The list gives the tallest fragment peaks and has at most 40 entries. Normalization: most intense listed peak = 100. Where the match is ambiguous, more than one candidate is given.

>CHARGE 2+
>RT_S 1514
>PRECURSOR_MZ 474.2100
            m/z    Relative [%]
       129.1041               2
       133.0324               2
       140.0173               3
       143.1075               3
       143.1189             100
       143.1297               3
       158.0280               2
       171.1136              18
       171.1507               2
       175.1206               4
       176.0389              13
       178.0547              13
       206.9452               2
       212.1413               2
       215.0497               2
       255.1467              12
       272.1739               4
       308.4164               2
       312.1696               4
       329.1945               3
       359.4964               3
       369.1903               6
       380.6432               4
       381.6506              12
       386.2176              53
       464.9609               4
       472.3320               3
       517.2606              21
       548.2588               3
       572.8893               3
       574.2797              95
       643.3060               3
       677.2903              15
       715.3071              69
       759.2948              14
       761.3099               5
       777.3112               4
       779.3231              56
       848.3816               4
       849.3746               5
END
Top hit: [+43.0058]-GLC[+57.0215]GMGGPR
Match probability: 90%
Modified residues: carbamylation on the N-terminus and carbamidomethylation on C3 | Molecular formula: C36H62N14O12S2 | Calculated monoisotopic mass: 946.4113 Da | Bond coverage: 6 of 8 | Protein's organism: Homo sapiens | Stretches of unproven order: G1-C3
Fragment matches:
y1 175.1206
y2-NH3 255.1467
y2 272.1739
y3-NH3 312.1696
y3 329.1945
y4-NH3 369.1903
y4 386.2176
y5 517.2606
y6 574.2797

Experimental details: The analysed material came from Homo sapiens. Protease for the digest: trypsin. Fragmentation | HCD.